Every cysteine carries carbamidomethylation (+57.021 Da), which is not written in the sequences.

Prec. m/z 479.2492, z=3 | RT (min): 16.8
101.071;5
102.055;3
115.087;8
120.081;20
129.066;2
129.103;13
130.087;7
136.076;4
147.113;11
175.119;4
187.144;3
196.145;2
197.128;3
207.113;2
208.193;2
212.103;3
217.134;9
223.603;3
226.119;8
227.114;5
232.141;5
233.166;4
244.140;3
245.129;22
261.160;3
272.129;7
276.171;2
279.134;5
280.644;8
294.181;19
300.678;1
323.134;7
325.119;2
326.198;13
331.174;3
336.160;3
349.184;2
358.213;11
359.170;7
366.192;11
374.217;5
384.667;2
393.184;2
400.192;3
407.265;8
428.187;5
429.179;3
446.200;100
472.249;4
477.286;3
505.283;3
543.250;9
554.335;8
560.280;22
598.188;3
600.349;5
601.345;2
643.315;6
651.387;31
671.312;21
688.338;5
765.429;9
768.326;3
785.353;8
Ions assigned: 101.071 = immonium Q | 120.081 = immonium F | 129.103 = y1-H2O | 130.087 = y1-NH3 | 147.113 = y1 | 212.103 = int NP | 217.134 = int PF-CO | 223.603 = b4²⁺ | 226.119 = int PQ | 227.114 = b2-NH3 | 233.166 = int FI-CO | 244.140 = b2 | 245.129 = int PF | 261.160 = int FI | 272.129 = b5²⁺ | 276.171 = y2-H2O | 294.181 = y2 | 326.198 = y5²⁺ | 331.174 = b3 | 336.160 = b6²⁺ | 358.213 = int PFI | 359.170 = int RSD | 384.667 = b7-NH3²⁺ | 393.184 = b7²⁺ | 407.265 = y3 | 428.187 = b4-H2O | 446.200 = b4 | 505.283 = int PFIF | 543.250 = b5 | 554.335 = y4 | 643.315 = a6 | 651.387 = y5 | 671.312 = b6 | 765.429 = y6 | 768.326 = b7-NH3 | 785.353 = b7
Candidates, best first:
1) SRSDPQNPFIFK, 99%
Modified residues: none | Chemical formula: C65H98N18O19 | Error: +0.1 ppm | Share of listed intensity explained: 75% | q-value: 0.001 | Peptide ends: one end was not made by the enzyme | Residues whose order the peaks leave open: S1-R2

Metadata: Protease for the digest: trypsin. Recorded with HCD fragmentation (instrument: Q Exactive HF).